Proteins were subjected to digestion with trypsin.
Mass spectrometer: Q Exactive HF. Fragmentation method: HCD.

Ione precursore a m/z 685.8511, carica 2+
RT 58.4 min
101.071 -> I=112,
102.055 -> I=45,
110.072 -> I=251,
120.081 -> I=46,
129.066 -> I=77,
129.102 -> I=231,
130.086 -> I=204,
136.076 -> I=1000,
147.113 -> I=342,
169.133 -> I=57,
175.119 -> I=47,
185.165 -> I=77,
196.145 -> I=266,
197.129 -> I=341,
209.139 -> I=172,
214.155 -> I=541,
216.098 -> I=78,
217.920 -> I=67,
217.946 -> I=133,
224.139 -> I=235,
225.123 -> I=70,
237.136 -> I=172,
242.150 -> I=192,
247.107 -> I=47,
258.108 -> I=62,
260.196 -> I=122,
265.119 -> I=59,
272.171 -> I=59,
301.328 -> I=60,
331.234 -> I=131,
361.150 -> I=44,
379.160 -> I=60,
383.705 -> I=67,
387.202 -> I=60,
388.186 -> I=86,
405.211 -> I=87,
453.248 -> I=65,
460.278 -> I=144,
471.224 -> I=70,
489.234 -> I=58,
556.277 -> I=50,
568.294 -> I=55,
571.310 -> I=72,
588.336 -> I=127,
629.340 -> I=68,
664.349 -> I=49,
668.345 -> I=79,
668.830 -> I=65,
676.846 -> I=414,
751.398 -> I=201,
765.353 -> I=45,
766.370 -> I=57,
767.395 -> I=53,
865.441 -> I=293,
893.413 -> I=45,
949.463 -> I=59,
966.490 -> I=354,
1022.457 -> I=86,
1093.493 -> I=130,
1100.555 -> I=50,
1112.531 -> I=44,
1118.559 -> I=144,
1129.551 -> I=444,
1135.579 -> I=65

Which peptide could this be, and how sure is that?
QLYTNYQEALK
Match probability: 99%
Runners-up: -

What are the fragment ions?
* 101.071 = a1
* 102.055 = E immonium
* 129.102 = y1-H2O
* 130.086 = y1-NH3
* 136.076 = Y immonium
* 147.113 = y1
* 214.155 = a2
* 216.098 = TN internal
* 224.139 = b2-H2O
* 225.123 = b2-NH3
* 242.150 = b2
* 247.107 = YT-H2O internal
* 258.108 = QE internal
* 260.196 = y2
* 265.119 = YT internal
* 331.234 = y3
* 361.150 = YTN-H2O internal
* 379.160 = YTN internal
* 387.202 = b3-H2O
* 388.186 = b3-NH3
* 405.211 = b3
* 460.278 = y4
* 489.234 = b4-NH3
* 556.277 = y9-H2O++
* 571.310 = y5-NH3
* 588.336 = y5
* 676.846 = prec-H2O++
* 751.398 = y6
* 765.353 = b6-H2O
* 865.441 = y7
* 893.413 = b7-H2O
* 949.463 = y8-NH3
* 966.490 = y8
* 1022.457 = b8-H2O
* 1093.493 = b9-H2O
* 1112.531 = y9-NH3
* 1129.551 = y9

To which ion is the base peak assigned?
m/z 136.076, ion Y immonium, the immonium ion of tyrosine.

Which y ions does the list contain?
y1, y2, y3, y4, y5, y6, y7, y8 and y9.